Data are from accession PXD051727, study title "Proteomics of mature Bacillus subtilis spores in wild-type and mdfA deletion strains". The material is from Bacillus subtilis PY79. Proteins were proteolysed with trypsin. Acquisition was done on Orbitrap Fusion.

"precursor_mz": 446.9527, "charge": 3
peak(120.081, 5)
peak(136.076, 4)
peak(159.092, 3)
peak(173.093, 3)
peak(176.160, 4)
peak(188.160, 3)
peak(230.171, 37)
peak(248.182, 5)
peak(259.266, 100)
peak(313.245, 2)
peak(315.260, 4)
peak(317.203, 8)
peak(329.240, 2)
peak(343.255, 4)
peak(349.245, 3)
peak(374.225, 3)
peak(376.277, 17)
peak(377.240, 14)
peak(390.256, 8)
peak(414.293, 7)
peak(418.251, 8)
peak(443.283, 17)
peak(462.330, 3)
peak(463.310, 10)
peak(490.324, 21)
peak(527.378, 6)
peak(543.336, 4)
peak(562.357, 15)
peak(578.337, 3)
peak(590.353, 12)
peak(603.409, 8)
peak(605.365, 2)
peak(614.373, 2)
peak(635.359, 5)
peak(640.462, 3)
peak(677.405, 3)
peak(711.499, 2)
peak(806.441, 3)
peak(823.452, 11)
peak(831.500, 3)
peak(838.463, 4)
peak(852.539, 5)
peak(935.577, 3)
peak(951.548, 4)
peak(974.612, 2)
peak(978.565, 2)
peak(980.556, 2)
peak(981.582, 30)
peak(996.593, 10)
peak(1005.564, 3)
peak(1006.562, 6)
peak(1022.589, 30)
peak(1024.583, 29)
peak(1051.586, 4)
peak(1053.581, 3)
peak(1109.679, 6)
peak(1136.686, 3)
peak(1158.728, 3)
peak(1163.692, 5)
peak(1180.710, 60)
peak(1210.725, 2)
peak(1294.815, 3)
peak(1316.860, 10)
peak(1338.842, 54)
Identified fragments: y1 376.277, b1 343.255, b2 414.293, b3 527.378, b4 640.462, b5 711.499, a1 315.260, tag ion 230.171
Suggested sequence: [+229.1629]-IALIAHDK[+229.1629] - highly likely
Chemical formula: C56[13C]8H109N13[15N]2O15 | Mass error: -5.5 ppm | Matched intensity: 12% | From protein: Methylglyoxal synthase (mgsA, P42980) | Measured neutral mass: 1337.836 Da